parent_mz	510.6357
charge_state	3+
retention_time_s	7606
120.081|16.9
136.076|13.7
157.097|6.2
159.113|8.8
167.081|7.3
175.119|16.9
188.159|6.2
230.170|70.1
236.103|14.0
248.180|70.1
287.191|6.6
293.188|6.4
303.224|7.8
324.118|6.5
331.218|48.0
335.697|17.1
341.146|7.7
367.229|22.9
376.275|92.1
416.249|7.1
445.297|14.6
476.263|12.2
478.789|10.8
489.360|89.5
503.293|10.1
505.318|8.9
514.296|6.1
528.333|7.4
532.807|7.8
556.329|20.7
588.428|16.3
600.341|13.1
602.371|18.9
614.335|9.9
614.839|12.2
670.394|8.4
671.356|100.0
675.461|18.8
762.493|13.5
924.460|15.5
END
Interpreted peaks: y1 376.275, y2 489.360, y3 588.428, y4 675.461, y5 762.493, y9²⁺ 600.341, b1 331.218, b3 556.329, b4 671.356, y7-H2O²⁺ 478.789, b7-H2O 924.460, a1 303.224, a3 528.333, internal-PQD 341.146, whole tag 230.170
Possible sequences: {"(tmt)-TPQDPSSVLK(tmt)": 0.99}
Intensity explained: 61%; Bond coverage: 8 of 9; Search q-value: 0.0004; Protein match: Guanine nucleotide-binding protein-like 1 (GNL1, P36915); Species: Homo sapiens

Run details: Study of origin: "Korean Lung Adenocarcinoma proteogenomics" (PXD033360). Sample from Homo sapiens. Conditions of this sample: material: lung tissue; clinical group: never-smoker lung adenocarcinoma without EGFR or ALK alteration; extract: tryptic peptides, high-pH reversed-phase fraction, global proteome; fraction: 18. Protease used: trypsin. Data were collected with HCD fragmentation on Q Exactive.